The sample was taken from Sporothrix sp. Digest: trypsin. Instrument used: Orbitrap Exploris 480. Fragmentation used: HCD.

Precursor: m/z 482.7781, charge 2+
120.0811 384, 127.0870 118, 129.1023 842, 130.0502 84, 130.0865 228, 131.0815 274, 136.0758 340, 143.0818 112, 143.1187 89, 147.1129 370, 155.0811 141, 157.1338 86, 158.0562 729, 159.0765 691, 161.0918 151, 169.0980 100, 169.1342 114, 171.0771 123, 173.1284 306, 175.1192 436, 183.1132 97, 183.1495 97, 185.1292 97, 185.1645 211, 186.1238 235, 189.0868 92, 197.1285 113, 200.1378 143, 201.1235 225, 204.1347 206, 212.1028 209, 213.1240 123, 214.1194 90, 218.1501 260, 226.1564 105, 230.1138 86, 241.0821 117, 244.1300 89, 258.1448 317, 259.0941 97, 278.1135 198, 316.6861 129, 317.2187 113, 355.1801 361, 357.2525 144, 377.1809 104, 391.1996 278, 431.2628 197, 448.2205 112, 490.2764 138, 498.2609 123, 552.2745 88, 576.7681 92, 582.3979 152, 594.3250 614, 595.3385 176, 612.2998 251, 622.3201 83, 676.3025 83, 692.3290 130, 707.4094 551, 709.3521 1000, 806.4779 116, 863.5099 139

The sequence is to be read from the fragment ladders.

The precursor has m/z 482.7781 and charge 2+, which gives a neutral mass of 963.542 Da.

Series: y; read from: C-terminus; start: water plus a proton (19.018):
y1 147.1129: +128.0951 = K
y2 218.1501: +71.0372 = A
y3 317.2187: +99.0686 = V
y4 431.2628: +114.0441 = N
y5 594.3250: +163.0622 = Y
y6 707.4094: +113.0844 = L/I
y7 806.4779: +99.0685 = V
From the last y ion up to MH+: 158.07 = a gap consistent with A + S, or G + T

b ladder as read from the N-terminus, with a proton (1.007) as the base:
b2 159.0765: +158.0692 = a gap consistent with A + S, or G + T
b3 258.1448: +99.0683 = V

Sequence with mass gaps: [gap 158.0692]VLYNVAK. I and L are not distinguished.

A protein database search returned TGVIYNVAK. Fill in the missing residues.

TG accounts for the 158.0692 gap (calc. 158.069).
The whole peptide comes to 963.539 Da, against 963.542 measured.

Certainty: 99%
What each peak is: y1-H2O at 129.1023, y1-NH3 at 130.0865, a2 at 131.0815, Y immonium at 136.0758, y1 at 147.1129, b2 at 159.0765, y2-H2O at 200.1378, y2-NH3 at 201.1235, y2 at 218.1501, b3 at 258.1448, y3 at 317.2187, YNV internal at 377.1809, IYN internal at 391.1996, y4 at 431.2628, YNVA internal at 448.2205, y5 at 594.3250, y6 at 707.4094, y7 at 806.4779